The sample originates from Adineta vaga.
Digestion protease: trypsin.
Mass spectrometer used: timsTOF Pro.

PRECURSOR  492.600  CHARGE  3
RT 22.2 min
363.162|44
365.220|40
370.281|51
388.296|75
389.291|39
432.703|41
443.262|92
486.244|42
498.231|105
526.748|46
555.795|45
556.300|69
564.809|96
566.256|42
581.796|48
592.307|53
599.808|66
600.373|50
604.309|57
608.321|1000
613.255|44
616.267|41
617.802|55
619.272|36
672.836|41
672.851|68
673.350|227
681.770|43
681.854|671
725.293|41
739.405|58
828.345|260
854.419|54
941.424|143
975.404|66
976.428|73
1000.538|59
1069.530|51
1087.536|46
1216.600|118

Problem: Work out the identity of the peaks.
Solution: 388.296 y3 | 600.373 y5 | 443.262 y7++ | 1000.538 y8 | 564.809 y9++ | 608.321 y10++ | 681.854 y11++ | 370.281 y3-H2O | 555.795 y9-H2O++ | 599.808 y10-NH3++ | 672.851 y11-H2O++ | 673.350 y11-NH3++ | 498.231 int. DERP

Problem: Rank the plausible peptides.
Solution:
1. LFSQDERPDIKK	0.99

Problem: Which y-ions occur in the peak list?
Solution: y3, y5, y7, y8, y9, y10 and y11.

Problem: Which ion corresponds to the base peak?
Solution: The ion observed at m/z 608.321 is y10++. It represents the last 10 residues (SQDERPDIKK), charge 2+.

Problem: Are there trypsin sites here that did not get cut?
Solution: It contains 1, located after K11.